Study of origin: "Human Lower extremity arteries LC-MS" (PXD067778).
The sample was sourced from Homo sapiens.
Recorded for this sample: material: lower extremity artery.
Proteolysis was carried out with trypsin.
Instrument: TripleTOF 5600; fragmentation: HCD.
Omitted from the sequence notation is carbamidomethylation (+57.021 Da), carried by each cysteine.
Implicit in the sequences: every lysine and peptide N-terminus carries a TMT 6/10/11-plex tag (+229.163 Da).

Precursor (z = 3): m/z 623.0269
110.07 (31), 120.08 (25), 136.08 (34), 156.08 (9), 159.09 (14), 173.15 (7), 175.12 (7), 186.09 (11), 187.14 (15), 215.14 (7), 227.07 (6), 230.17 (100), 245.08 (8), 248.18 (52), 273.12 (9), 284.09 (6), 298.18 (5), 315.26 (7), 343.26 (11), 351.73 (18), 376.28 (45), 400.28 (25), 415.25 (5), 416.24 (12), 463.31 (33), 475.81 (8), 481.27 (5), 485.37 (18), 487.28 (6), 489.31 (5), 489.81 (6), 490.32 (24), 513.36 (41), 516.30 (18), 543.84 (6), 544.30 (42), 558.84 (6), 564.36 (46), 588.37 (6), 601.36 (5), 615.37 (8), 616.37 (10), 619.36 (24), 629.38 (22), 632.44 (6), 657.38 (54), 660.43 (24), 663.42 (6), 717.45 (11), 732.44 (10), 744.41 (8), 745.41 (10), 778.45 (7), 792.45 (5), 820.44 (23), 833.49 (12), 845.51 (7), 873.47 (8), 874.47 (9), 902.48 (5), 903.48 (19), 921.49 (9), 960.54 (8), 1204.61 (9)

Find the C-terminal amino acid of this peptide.
That is lysine (K).

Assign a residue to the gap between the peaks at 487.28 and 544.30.
The difference is 57.02, which corresponds to glycine (G), residue mass 57.02.

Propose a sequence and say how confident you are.
ADAGIYTITLENK
Estimated probability: 0.99
Competing matches: nothing close

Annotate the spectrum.
imm(Y) (136.08); intact tag (230.17); y1 (376.28); b2 (416.24); b3 (487.28); y2 (490.32); a4 (516.30); b4 (544.30); y3-H2O (601.36); y3 (619.36); a5 (629.38); b5 (657.38); y4 (732.44); a6 (792.45); b6 (820.44); y5 (833.49); b7-H2O (903.48); b7 (921.49)
Likely co-fragmented peptide: IGIFGQDEDVTSK (3+, m/z 623.01): b2 (400.28); y2 (463.31); b3 (513.36); y3 (564.36); b4 (660.43); y4 (663.42); y5 (778.45); b7 (960.54); b9 (1204.61)